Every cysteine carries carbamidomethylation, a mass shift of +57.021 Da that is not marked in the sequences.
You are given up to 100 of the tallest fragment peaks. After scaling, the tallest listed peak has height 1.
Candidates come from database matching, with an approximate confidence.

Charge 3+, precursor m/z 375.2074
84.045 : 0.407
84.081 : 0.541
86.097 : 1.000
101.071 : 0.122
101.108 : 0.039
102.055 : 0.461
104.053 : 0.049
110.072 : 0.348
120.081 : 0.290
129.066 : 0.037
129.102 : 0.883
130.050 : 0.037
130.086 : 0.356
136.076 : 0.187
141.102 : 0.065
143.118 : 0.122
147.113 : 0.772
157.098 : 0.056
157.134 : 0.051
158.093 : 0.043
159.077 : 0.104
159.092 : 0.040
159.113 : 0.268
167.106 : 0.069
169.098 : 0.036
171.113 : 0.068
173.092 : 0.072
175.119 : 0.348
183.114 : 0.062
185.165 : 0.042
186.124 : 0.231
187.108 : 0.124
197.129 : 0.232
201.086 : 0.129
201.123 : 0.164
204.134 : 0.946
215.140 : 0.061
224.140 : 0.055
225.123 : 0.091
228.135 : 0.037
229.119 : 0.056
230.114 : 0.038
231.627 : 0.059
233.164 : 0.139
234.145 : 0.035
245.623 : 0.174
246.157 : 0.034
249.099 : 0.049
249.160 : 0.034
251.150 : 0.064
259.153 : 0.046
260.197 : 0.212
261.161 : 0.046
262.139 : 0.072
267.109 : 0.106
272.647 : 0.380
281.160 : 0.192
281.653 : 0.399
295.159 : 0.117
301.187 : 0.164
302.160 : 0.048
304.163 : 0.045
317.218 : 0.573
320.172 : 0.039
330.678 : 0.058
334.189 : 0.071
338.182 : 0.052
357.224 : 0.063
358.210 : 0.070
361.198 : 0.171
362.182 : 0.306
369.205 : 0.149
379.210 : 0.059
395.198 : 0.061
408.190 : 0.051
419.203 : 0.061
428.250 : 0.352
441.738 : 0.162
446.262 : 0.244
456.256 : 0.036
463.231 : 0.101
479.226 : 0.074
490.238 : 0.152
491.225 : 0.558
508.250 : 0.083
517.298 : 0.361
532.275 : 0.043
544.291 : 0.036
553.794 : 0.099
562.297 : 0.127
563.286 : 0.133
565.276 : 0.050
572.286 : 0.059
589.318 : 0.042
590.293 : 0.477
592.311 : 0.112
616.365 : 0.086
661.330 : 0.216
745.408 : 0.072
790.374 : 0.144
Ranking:
#1 QLHEVAELGK (confident, 99%)
Modified residues: none | Theoretical neutral mass: 1122.6033 Da | Share of listed intensity explained: 71% | Bonds covered: 8 of 9 | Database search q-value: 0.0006 | Order taken from the database: Q1-L2
Peak assignments:
84.045 → immonium E-H2O
84.081 → immonium K-NH3
86.097 → immonium L/I
101.071 → a1
101.108 → immonium K
102.055 → immonium E
110.072 → immonium H
129.102 → y1-H2O
130.086 → y1-NH3
143.118 → int(VA-CO)
147.113 → y1
159.113 → y3²⁺
171.113 → int(VA)
173.092 → int(AE-CO)
186.124 → y2-H2O
187.108 → y2-NH3
201.086 → int(AE)
201.123 → int(EV-CO)
204.134 → y2
224.140 → b2-H2O
225.123 → b2-NH3
229.119 → int(EV)
245.623 → b4-H2O²⁺
249.099 → int(HE-H2O)
251.150 → int(LH)
259.153 → y5²⁺
267.109 → int(HE)
295.159 → b5-H2O²⁺
304.163 → b5²⁺
317.218 → y3
330.678 → b6-H2O²⁺
361.198 → b3-H2O
362.182 → b3-NH3
369.205 → parent-H2O³⁺
379.210 → b3
395.198 → b7-H2O²⁺
428.250 → y4-H2O
441.738 → y8²⁺
446.262 → y4
490.238 → b4-H2O
491.225 → b4-NH3
508.250 → b4
517.298 → y5
590.293 → b5-NH3
616.365 → y6
661.330 → b6-NH3
745.408 → y7
790.374 → b7-NH3

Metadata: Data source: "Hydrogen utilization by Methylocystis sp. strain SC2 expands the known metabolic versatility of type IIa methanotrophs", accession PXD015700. The sample was sourced from Methylocystis hydrogenophila. Conditions of this sample: strain: SC2; material: cells. Digestion: trypsin. Spectra were acquired on Q Exactive.